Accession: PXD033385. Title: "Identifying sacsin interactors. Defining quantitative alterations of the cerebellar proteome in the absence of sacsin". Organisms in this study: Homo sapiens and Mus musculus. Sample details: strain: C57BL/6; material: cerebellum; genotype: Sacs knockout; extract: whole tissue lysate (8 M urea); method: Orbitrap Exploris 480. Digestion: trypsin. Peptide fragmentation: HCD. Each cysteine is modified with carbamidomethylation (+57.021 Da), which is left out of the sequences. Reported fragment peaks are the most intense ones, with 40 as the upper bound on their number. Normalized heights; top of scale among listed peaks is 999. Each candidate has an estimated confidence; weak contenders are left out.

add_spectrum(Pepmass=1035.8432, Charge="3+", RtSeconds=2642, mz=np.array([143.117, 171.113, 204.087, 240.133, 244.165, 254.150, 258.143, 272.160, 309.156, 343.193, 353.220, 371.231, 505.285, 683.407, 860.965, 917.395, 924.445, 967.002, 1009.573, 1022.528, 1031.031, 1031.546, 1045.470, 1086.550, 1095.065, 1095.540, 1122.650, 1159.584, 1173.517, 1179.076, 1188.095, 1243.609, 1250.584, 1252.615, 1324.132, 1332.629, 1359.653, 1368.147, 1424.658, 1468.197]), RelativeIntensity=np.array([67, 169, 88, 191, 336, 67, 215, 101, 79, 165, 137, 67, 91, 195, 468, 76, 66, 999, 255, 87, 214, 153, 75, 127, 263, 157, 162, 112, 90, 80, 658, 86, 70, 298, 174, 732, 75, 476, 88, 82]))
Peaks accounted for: 967.002 -> y18^2+; 1332.629 -> y24^2+; 1188.095 -> y22^2+; 1368.147 -> y25^2+; 860.965 -> y16^2+; 244.165 -> y2; 1252.615 -> y23^2+; 1095.065 -> y20^2+; 1009.573 -> y10; 258.143 -> b3; 1031.031 -> y19^2+; 683.407 -> y6; 240.133 -> b3-18; 171.113 -> b2; 1122.650 -> y11; 353.220 -> b4-18; 1086.550 -> y20-17^2+; 1159.584 -> y21^2+; 272.160 -> ASL internal; 505.285 -> y10^2+; 1173.517 -> b11; 1022.528 -> y19-17^2+; 1243.609 -> y23-18^2+; 1468.197 -> y27^2+; 917.395 -> b9; 143.117 -> a2; 371.231 -> b4; 254.150 -> ASL-18 internal
Putative peptide: VASLACEGEQQPDTRPEDLPGATPQTLPK
Probability: 99%
Theoretical neutral mass: 3104.5084 Da; Precursor mass error: -0.2 ppm; Matched intensity: 84%; Species: Mus musculus; Observed mass: 3104.508 Da